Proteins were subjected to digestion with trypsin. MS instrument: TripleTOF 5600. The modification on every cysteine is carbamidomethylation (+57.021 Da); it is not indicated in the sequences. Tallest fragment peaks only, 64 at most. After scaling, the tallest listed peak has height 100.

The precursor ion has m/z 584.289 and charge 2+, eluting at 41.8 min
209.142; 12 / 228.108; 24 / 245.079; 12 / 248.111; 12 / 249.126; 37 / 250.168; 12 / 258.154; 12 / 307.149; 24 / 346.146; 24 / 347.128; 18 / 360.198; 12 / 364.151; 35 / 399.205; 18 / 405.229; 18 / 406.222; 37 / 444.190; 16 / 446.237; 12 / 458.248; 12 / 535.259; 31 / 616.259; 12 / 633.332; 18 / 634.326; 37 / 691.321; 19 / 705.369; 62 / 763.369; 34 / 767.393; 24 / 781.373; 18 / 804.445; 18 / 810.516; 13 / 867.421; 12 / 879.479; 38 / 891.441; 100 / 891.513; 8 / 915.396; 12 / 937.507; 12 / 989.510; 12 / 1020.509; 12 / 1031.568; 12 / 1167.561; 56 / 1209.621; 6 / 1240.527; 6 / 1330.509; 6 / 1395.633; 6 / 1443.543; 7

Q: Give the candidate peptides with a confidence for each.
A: FESVAVEVCK (prob. 99%)

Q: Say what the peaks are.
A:
- y2, 307.149
- y3, 406.222
- y4, 535.259
- y5, 634.326
- y6, 705.369
- y7, 804.445
- y8^2, 446.237
- y9, 1020.509
- b3, 364.151
- b6, 633.332
- b3-18, 346.146
- a2, 249.126

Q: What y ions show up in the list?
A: y2, y3, y4, y5, y6, y7, y8 and y9.

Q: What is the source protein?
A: Golgi apparatus protein 1 (A0A8C7US36), residues 152 to 161; the same sequence is also encoded elsewhere (other genes: 6).

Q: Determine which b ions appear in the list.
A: b3 and b6.